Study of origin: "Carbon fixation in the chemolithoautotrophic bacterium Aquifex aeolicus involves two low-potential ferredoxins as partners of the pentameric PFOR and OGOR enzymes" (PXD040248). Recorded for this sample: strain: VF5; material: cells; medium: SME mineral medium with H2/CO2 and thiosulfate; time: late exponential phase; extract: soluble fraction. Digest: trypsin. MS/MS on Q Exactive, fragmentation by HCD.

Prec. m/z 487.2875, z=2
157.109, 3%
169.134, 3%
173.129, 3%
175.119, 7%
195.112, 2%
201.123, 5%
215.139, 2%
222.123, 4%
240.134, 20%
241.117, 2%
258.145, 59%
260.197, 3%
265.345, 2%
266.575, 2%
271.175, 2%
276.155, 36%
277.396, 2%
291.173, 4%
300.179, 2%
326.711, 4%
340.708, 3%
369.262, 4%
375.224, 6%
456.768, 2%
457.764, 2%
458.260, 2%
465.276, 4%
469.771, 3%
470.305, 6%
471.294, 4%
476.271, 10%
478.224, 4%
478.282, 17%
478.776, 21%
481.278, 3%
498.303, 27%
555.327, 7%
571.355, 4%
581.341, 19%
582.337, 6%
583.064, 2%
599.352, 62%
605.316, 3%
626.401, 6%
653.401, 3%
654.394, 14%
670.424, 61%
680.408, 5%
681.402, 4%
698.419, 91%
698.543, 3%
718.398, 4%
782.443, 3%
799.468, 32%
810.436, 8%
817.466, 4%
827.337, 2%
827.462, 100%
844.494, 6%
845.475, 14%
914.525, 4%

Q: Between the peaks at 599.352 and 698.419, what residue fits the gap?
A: Difference 99.067, in line with valine (V) (residue mass 99.068).

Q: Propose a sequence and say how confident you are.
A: RVLETVEK
Confidence: 0.99

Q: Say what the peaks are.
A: b7 827.462, b6 698.419, b5 599.352, a6 670.424, y2-H2O 258.145, y2 276.155, a7 799.468, b4 498.303, prec-NH3 2+ 478.776, b5-H2O 581.341, prec-H2O 2+ 478.282, y4 476.271, b7-NH3 810.436, a4 470.305, y3 375.224, TV internal 201.123, b6-H2O 680.408, b5-H2O 2+ 291.173, b3 369.262, y7 817.466, y6 718.398, a5 571.355, b6-H2O 2+ 340.708, TV-CO internal 173.129, y5 605.316, b4-NH3 481.278, y4-H2O 458.260, b5 2+ 300.179

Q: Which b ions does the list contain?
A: b3, b4, b5, b6 and b7.

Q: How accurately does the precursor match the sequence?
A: Expected m/z 487.2875; deviation +0.1 ppm.

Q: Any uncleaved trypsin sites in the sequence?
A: The number of missed sites is 1: after R1.